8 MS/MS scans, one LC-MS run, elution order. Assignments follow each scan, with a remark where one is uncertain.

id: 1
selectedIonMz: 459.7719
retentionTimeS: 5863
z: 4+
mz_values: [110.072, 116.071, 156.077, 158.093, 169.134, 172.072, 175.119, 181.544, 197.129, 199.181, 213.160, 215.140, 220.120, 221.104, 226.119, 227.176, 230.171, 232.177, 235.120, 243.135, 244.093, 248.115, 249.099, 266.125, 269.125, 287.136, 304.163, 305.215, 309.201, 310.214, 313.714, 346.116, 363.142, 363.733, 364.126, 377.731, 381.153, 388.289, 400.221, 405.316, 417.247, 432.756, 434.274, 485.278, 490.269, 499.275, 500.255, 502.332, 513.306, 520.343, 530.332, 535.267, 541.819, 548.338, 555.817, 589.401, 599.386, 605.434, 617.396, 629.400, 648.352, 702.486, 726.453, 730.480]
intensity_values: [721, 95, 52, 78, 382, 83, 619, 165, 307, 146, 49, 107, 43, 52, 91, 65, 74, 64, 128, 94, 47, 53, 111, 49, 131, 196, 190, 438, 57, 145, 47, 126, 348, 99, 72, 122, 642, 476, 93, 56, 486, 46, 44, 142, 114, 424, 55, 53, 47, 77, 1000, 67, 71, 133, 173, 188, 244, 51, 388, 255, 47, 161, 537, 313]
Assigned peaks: y(1) +R at 175.119, y(2) +E at 304.163, y(3) +I at 417.247, y(4) +I at 530.332, y(5) +V at 629.400, y(6) +P at 726.453, y(6)²⁺ at 363.733, b(2) +DQ at 244.093, b(3) +H at 381.153, b(6)²⁺ +PSK(tmtpro) at 499.275, b(7)²⁺ +I at 555.817, y(1)-NH3 at 158.093, y(2)-NH3 at 287.136, y(3)-NH3 at 400.221, y(4)-NH3 at 513.306, b(3)-H2O at 363.142, b(3)-NH3 at 364.126, b(6)-H2O²⁺ at 490.269, int. PV-CO at 169.134, int. PV at 197.129, int. II-CO at 199.181, int. VI at 213.160, int. IE-CO at 215.140, int. II at 227.176, int. HP at 235.120, int. IE at 243.135, int. QH at 266.125, int. IPV at 310.214, int. SK(tmtpro)-H2O at 502.332, int. SK(tmtpro) at 520.343, int. PSK(tmtpro)-H2O at 599.386, int. PSK(tmtpro) at 617.396, int. PSK(tmtpro)I at 730.480, imm. H at 110.072, tag ion at 305.215
Best candidate: DQHPSK(tmtpro)IPVIIER - very high, 99%
Molecular formula: C76[13C]7H139N21[15N]2O23; Taxon: Mus musculus; Precursor neutral mass: 1835.058 Da

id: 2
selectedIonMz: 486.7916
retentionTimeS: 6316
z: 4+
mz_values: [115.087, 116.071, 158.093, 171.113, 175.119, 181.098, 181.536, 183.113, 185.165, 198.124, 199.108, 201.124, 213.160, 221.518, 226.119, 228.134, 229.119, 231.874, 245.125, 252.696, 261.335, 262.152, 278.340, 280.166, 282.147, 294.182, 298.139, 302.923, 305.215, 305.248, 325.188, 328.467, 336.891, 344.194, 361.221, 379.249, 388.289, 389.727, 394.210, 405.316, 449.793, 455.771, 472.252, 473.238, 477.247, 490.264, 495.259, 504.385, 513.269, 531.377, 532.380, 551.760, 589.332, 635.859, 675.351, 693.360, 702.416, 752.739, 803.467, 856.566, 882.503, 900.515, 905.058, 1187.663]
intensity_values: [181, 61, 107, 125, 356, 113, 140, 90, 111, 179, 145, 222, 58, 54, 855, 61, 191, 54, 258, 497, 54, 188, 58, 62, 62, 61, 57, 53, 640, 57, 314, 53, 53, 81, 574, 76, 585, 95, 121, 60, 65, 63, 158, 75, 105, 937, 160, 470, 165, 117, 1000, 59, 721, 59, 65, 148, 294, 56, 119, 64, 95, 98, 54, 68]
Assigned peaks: y(1) +R at 175.119, y(2) +S at 262.152, y(3) +V at 361.221, y(4) +E at 490.264, y(5) +V at 589.332, y(6) +L at 702.416, y(7) +T at 803.467, y(8) +P at 900.515, y(11) +VST at 1187.663, b(2) +(tmtpro)-KV at 532.380, b(4)²⁺ +PQ at 379.249, b(5) +V at 856.566, y(1)-NH3 at 158.093, y(2)-NH3 at 245.125, y(3)-NH3 at 344.194, y(4)-H2O at 472.252, y(4)-NH3 at 473.238, y(8)-H2O at 882.503, a(1) at 405.316, a(2) at 504.385, int. TP-CO at 171.113, int. TP-H2O at 181.098, int. LV-CO at 185.165, int. PQ-CO at 198.124, int. TP at 199.108, int. VE-CO at 201.124, int. LV at 213.160, int. PQ at 226.119, int. QV at 228.134, int. VE at 229.119, int. VPQ at 325.188, int. PQVST at 513.269, tag ion at 305.215
Best candidate: (tmtpro)-KVPQVSTPTLVEVSR - moderate, 70% or K(tmtpro)VPQVSTPTLVEVSR - very low, 30%
Too few site-determining ions to place the modification firmly.
Precursor neutral mass: 1943.137 Da

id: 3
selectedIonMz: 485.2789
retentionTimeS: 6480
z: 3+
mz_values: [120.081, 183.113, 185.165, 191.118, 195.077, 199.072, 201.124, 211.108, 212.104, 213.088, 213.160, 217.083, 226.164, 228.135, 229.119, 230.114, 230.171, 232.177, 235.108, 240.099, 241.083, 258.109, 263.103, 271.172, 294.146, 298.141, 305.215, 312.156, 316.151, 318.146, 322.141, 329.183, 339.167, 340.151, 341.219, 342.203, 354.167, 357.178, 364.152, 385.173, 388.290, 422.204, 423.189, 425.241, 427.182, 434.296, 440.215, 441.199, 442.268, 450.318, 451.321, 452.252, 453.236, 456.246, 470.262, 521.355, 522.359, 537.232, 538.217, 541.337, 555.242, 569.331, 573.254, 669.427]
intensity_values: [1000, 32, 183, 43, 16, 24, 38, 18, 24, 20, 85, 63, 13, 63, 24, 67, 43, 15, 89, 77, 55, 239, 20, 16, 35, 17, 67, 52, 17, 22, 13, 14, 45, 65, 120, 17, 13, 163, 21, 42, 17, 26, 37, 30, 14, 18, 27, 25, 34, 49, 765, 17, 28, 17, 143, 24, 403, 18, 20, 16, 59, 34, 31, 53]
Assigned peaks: y(1) +K(tmtpro) at 451.321, y(1)²⁺ at 226.164, y(2) +A at 522.359, y(3) +F at 669.427, b(2) +LV at 213.160, b(3) +Q at 341.219, b(4) +E at 470.262, b(5) +V at 569.331, y(1)-NH3 at 434.296, b(4)-H2O at 452.252, b(4)-NH3 at 453.236, a(2) at 185.165, a(4) at 442.268, a(5) at 541.337, int. VT-H2O at 183.113, int. TD-H2O at 199.072, int. VT at 201.124, int. EV-H2O at 211.108, int. TD at 217.083, int. VQ at 228.135, int. EV at 229.119, int. QE-CO at 230.114, int. DF-CO at 235.108, int. QE-H2O at 240.099, int. QE at 258.109, int. DF at 263.103, int. VTD-H2O at 298.141, int. VTD at 316.151, int. VQE-H2O at 339.167, int. VQE at 357.178, int. TDF at 364.152, int. VQEV at 456.246, imm. F at 120.081, tag ion at 305.215
Best candidate: LVQEVTDFAK(tmtpro) - very high, 99%
Molecular formula: C60[13C]7H109N13[15N]2O20; Taxon: Mus musculus; Precursor neutral mass: 1452.815 Da

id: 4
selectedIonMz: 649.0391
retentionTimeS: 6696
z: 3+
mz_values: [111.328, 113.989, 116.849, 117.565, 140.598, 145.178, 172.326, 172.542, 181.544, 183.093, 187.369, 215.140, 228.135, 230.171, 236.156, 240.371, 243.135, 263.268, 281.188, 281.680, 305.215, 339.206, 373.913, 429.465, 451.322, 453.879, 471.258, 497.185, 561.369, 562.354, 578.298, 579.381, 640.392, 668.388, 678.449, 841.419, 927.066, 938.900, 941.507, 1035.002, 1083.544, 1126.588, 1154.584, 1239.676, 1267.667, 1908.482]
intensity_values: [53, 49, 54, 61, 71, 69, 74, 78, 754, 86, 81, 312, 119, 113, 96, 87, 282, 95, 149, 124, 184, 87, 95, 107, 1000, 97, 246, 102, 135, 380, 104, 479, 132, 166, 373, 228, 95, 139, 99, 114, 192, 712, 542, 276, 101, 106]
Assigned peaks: y(1) +K(tmtpro) at 451.322, y(2) +Q at 579.381, y(3) +V at 678.449, b(2) +LE at 243.135, b(9) at 1083.544, b(10) +A at 1154.584, b(11) +I at 1267.667, y(2)-H2O at 561.369, y(2)-NH3 at 562.354, y(2)-NH3²⁺ at 281.680, a(2) at 215.140, a(10) at 1126.588, a(11) at 1239.676, int. NL at 228.135, tag ion at 305.215
Best candidate: LEEDVRNLNAIVQK(tmtpro) - high, 90%
Molecular formula: C78[13C]7H146N22[15N]2O27; Taxon: Mus musculus; Precursor neutral mass: 1944.095 Da

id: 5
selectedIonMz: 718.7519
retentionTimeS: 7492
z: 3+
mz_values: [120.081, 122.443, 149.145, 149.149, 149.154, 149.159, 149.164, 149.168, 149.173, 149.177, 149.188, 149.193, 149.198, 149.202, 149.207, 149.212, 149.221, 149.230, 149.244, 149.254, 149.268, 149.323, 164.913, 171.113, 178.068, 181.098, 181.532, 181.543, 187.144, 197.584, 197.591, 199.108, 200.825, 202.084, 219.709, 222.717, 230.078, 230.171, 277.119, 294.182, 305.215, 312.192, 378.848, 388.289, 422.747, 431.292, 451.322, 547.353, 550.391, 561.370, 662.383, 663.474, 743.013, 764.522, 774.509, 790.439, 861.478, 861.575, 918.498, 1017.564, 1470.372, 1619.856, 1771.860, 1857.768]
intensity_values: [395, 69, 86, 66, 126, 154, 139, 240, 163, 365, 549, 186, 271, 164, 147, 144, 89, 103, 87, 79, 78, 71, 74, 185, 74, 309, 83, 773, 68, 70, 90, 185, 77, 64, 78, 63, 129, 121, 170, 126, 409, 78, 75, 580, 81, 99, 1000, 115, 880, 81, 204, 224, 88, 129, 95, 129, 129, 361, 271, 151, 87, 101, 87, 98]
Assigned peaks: y(1) +K(tmtpro) at 451.322, y(2) +V at 550.391, y(3) +I at 663.474, y(4) +T at 764.522, y(5) +P at 861.575, y(5)²⁺ at 431.292, b(2) +DN at 230.078, b(3) +K(tmtpro) at 662.383, b(4) +Q at 790.439, b(5) +A at 861.478, b(6) +G at 918.498, b(7) +V at 1017.564, a(2) at 202.084, int. PTI-H2O at 294.182, int. PTI at 312.192, imm. F at 120.081, tag ion at 305.215
Best candidate: DNK(tmtpro)QAGVFEPTIVK(tmtpro) - very high, 99%
Molecular formula: C85[13C]14H162N20[15N]4O28; Taxon: Mus musculus; Precursor neutral mass: 2153.234 Da

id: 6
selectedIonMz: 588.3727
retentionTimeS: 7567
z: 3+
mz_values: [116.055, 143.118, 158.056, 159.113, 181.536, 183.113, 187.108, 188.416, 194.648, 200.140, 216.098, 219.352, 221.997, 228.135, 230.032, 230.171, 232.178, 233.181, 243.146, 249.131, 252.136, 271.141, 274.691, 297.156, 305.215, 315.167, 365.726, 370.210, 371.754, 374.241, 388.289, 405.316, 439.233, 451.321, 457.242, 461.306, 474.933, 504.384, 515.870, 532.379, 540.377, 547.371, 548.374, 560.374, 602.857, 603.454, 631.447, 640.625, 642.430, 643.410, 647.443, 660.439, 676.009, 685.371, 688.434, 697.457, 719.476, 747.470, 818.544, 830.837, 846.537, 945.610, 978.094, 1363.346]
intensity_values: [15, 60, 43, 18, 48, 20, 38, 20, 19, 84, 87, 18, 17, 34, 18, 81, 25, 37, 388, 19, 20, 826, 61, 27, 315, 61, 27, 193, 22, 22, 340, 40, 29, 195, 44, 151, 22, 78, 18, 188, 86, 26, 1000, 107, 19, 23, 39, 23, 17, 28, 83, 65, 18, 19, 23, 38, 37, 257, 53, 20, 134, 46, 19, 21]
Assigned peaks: y(1) +K(tmtpro) at 451.321, y(2) +P at 548.374, y(2)²⁺ at 274.691, y(4) +AQ at 747.470, y(4)²⁺ at 374.241, y(5) +V at 846.537, b(3) +(tmtpro)-AAL at 560.374, y(4)-NH3²⁺ at 365.726, a(3) at 532.379, int. AQP at 297.156, int. AVAQ at 370.210, tag ion at 305.215
Best candidate: (tmtpro)-AALERAVAQPK(tmtpro) isolated at M+1 - high, 85%
Molecular formula: C66[13C]14H138N18[15N]4O21; Taxon: Mus musculus; Precursor neutral mass: 1762.096 Da (M+1 peak)

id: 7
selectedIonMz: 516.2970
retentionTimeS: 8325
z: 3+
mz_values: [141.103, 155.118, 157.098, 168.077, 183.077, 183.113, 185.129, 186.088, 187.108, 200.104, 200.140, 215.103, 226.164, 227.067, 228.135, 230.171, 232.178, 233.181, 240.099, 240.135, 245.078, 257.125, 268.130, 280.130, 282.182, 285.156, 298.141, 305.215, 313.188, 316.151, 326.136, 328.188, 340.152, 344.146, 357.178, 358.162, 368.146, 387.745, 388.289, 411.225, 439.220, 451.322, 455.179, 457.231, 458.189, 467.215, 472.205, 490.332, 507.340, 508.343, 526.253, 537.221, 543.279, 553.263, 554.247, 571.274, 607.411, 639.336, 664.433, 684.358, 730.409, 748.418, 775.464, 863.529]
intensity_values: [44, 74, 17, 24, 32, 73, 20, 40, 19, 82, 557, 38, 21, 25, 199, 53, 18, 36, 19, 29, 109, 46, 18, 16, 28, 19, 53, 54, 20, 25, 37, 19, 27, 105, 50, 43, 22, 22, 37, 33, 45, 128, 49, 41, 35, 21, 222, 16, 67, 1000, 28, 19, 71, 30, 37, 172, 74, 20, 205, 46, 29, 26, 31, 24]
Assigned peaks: y(1) +K(tmtpro) at 451.322, y(1)²⁺ at 226.164, y(2) +G at 508.343, y(3) +V at 607.411, y(4) +G at 664.433, y(6) +AQ at 863.529, b(2) +NI at 228.135, b(3) +E at 357.178, b(4) +D at 472.205, b(5) +V at 571.274, b(6) +I at 684.358, y(2)-H2O at 490.332, y(5)-NH3 at 775.464, b(3)-NH3 at 340.152, b(4)-NH3 at 455.179, b(5)-H2O at 553.263, b(5)-NH3 at 554.247, a(2) at 200.140, a(5) at 543.279, int. GV at 157.098, int. IA at 185.129, int. QG at 186.088, int. DV-CO at 187.108, int. AQ at 200.104, int. DV at 215.103, int. ED-H2O at 227.067, int. ED at 245.078, int. AQG at 257.125, int. QGV at 285.156, int. IAQ at 313.188, int. EDV-H2O at 326.136, int. DVI at 328.188, int. EDV at 344.146, int. IED at 358.162, int. IEDV at 457.231, tag ion at 305.215
Best candidate: NIEDVIAQGVGK(tmtpro) - very high, 99%
Molecular formula: C61[13C]7H116N16[15N]2O22; Precursor neutral mass: 1545.869 Da

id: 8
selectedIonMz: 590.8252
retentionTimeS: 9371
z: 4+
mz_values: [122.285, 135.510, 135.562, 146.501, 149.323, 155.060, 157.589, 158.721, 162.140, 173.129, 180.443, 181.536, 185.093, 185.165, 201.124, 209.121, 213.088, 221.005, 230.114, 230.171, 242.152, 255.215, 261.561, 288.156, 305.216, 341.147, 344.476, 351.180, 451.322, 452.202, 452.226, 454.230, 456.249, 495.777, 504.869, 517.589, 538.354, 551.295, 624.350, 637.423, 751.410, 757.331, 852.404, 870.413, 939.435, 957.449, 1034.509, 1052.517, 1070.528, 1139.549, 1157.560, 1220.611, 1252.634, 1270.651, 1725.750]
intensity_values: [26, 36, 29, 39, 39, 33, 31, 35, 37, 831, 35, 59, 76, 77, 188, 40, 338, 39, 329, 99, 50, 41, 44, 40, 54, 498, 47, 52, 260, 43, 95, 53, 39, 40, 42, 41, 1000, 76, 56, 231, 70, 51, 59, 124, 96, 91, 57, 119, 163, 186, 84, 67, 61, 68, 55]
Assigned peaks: y(1) +K(tmtpro) at 451.322, y(2) +S at 538.354, y(3) +V at 637.423, b(2) +SL at 201.124, b(3) +S at 288.156, b(8) at 751.410, b(11) +GFD at 1070.528, b(12) +S at 1157.560, b(13) +L at 1270.651, b(11)-H2O at 1052.517, b(12)-H2O at 1139.549, b(13)-H2O at 1252.634, a(2) at 173.129, int. PD-CO at 185.093, int. PD at 213.088, int. QL at 242.152, int. PDQ at 341.147, int. GGHV at 351.180, int. LPDQ at 454.230, int. DQLV at 456.249, tag ion at 305.216
Best candidate: SLSLGGHVGFDSLPDQLVSK(tmtpro) - high, 90%
Molecular formula: C99[13C]7H171N25[15N]2O33; Taxon: Mus musculus; Precursor neutral mass: 2359.272 Da

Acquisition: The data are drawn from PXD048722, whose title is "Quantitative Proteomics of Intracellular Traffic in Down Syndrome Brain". The sample under study is from Mus musculus. Sample conditions: strain: Ts65Dn x B6C3F1 offspring; material: cerebral cortex synaptic fraction; extract: Triton-insoluble synaptic fraction. The protease used was trypsin. Acquisition was done on Orbitrap Fusion.